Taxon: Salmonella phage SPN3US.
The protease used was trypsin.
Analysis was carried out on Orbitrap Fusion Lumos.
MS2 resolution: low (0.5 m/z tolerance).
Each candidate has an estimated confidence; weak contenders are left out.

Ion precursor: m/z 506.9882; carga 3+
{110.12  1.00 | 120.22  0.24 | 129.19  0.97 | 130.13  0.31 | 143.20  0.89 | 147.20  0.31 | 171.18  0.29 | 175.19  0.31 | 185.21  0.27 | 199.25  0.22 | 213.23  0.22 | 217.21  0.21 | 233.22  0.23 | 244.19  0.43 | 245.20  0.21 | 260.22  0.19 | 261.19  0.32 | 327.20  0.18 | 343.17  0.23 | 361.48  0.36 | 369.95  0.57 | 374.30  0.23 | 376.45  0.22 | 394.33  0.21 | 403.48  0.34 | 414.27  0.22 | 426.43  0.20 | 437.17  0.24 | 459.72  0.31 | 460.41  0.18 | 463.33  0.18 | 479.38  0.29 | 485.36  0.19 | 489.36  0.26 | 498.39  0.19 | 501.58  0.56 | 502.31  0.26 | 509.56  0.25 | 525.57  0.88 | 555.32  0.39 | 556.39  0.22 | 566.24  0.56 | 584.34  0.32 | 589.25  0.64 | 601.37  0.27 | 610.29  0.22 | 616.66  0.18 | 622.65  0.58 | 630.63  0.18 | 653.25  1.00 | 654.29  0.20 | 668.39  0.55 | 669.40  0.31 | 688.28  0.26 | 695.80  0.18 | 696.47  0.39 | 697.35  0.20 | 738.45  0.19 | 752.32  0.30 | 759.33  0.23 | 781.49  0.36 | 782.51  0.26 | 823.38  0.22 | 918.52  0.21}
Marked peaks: 147.20 [y1], 260.22 [y2], 199.25 [y3²⁺], 498.39 [y4], 555.32 [y5], 668.39 [y6], 781.49 [y7], 261.19 [y7³⁺], 918.52 [y8], 459.72 [y8²⁺], 509.56 [y9²⁺], 566.24 [y10²⁺], 622.65 [y11²⁺], 695.80 [y12²⁺], 502.31 [b4], 601.37 [b5], 738.45 [b6], 369.95 [b6²⁺], 426.43 [b7²⁺], 630.63 [b11²⁺], 129.19 [y1-H2O], 485.36 [b4-NH3], 110.12 [immonium H], 120.22 [immonium F], 669.40 [y6 isotope]
First choice: KFIIVHLLGTHIK (confidence 99%)
Mods: none
Monoisotopic mass: 1517.9446 Da
Error: -1.2 ppm
Share of listed intensity explained: 42%
Bond coverage: 12 of 12
Measured neutral mass: 1517.943 Da